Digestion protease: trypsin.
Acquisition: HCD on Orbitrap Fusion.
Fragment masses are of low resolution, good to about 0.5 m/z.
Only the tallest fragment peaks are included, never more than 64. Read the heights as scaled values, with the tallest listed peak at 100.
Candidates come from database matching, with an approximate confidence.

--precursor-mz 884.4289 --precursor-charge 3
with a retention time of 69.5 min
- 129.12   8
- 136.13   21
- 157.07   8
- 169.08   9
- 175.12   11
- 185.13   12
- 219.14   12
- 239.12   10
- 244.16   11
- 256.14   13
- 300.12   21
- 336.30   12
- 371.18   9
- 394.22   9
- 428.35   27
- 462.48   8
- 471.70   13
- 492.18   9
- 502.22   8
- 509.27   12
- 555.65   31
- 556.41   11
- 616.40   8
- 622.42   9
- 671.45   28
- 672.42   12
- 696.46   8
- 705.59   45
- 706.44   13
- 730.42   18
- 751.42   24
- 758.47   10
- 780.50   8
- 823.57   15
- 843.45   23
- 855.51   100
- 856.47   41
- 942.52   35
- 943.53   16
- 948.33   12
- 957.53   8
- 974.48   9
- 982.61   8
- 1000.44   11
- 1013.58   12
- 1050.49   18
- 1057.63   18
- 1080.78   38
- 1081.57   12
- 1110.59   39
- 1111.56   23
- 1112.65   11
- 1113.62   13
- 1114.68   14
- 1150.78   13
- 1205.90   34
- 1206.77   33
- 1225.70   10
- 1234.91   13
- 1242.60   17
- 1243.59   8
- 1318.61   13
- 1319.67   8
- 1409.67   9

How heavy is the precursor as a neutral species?
First m/z − 1.00728, then × 3: 2650.265 Da.

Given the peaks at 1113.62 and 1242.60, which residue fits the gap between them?
Subtraction gives 128.98, which matches the residue mass of glutamate (E) (129.04).

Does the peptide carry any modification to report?
The answer is no.

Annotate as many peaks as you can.
175.12: y1, 244.16: y4^2+, 671.45: y6, 336.30: y6^2+, 758.47: y7, 855.51: y8, 428.35: y8^2+, 942.52: y9, 1013.58: y10, 1110.59: y11, 555.65: y11^2+, 1225.70: y12, 705.59: y14^2+, 1080.78: y20^2+, 492.18: b5, 1000.44: b9, 1113.62: b10, 1242.60: b11, 696.46: y14-18^2+, 974.48: y18-18^2+, 1409.67: y14 or b13-17, 672.42: y6 iso1, 856.47: y8 iso1, 943.53: y9 iso1, 1111.56: y11 iso1, 1243.59: b11 iso1

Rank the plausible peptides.
STTDSPPWQLEPSDPASPSPSQALR (confidence 0.99)